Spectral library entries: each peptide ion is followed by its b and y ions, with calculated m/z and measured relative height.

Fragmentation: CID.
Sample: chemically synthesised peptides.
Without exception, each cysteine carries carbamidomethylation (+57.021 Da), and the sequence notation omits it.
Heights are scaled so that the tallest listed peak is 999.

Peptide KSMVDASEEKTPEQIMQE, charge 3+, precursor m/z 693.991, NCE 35
216.134	9	b2
276.119	57	y2
281.139	1	b5(2+)
347.175	7	b3
360.173	12	b7(2+)
407.159	123	y3
446.243	15	b4
489.216	18	b9(2+)
520.244	55	y4
552.274	22	y9(2+)
553.263	129	b10(2+)
561.270	46	b5
603.787	200	b11(2+)
616.795	18	y10(2+)
632.307	60	b6
648.302	65	y5
681.316	141	y11(2+)
716.835	62	b13(2+)
719.339	39	b7
760.351	23	y13(2+)
777.345	27	y6
780.864	240	b14(2+)
837.406	999	b15(2+)
848.382	37	b8
867.399	27	y15(2+)
874.398	113	y7
902.926	944	b16(2+)
932.919	25	y16(2+)
966.956	874	b17(2+)
975.445	252	y8
976.435	174	y17(2+)
977.424	85	b9
1103.540	9	y9
1105.519	8	b10
1206.567	6	b11
1232.583	4	y10
1432.662	1	b13
1448.657	1	y12

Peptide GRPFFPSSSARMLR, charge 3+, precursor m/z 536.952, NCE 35
156.095	2	b3(2+)
175.119	35	y1
210.125	1	y3(2+)
214.130	64	b2
288.176	8	y4(2+)
288.203	8	y2
303.163	12	b5(2+)
311.183	6	b3
323.694	13	y5(2+)
351.690	17	b6(2+)
367.211	8	y6(2+)
395.206	18	b7(2+)
410.727	12	y7(2+)
419.243	26	y3
438.722	14	b8(2+)
454.243	14	y8(2+)
458.251	39	b4
482.238	18	b9(2+)
502.769	100	y9(2+)
575.345	7	y4
576.303	121	y10(2+)
595.807	24	b11(2+)
605.319	118	b5
646.382	8	y5
649.837	66	y11(2+)
661.327	46	b12(2+)
698.364	999	y12(2+)
702.372	8	b6
717.869	78	b13(2+)
733.414	10	y6
776.414	13	y13(2+)
789.404	17	b7
820.446	8	y7
876.436	8	b8
907.478	4	y8
963.468	2	b9
1004.531	10	y9
1034.505	2	b10
1151.599	2	y10
1190.607	1	b11
1298.667	1	y11
1321.647	1	b12

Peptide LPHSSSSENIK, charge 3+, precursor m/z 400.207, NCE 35
147.113	68	y1
174.605	4	b3(2+)
211.144	27	b2
218.121	20	b4(2+)
252.145	99	y4(2+)
260.197	61	y2
261.637	79	b5(2+)
295.661	148	y5(2+)
305.153	27	b6(2+)
339.177	76	y6(2+)
348.203	63	b3
374.240	149	y3
382.693	254	y7(2+)
413.190	29	b8(2+)
426.209	19	y8(2+)
435.235	21	b4
470.212	75	b9(2+)
494.738	66	y9(2+)
503.282	174	y4
522.267	55	b5
526.754	59	b10(2+)
543.265	999	y10(2+)
590.314	175	y5
609.299	39	b6
677.346	76	y6
696.331	12	b7
764.378	11	y7
825.374	5	b8
851.411	15	y8
939.417	19	b9

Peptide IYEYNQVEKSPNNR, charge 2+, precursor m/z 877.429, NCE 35
277.155	47	b2
289.162	16	y2
403.205	22	y3
406.197	117	b3
472.251	12	y8(2+)
500.258	752	y4
536.281	25	y9(2+)
569.261	111	b4
584.288	30	b9(2+)
587.290	999	y5
593.302	97	y10(2+)
627.804	2	b10(2+)
674.834	239	y11(2+)
683.304	45	b5
715.385	618	y6
733.352	5	b12(2+)
739.355	379	y12(2+)
790.373	6	b13(2+)
811.362	93	b6
820.887	269	y13(2+)
844.427	743	y7
910.430	126	b7
943.496	436	y8
1039.473	120	b8
1071.554	182	y9
1167.568	76	b9
1185.597	256	y10
1254.600	259	b10
1348.660	98	y11
1351.653	7	b11
1465.696	15	b12
1477.703	57	y12
1579.739	25	b13
1640.766	2	y13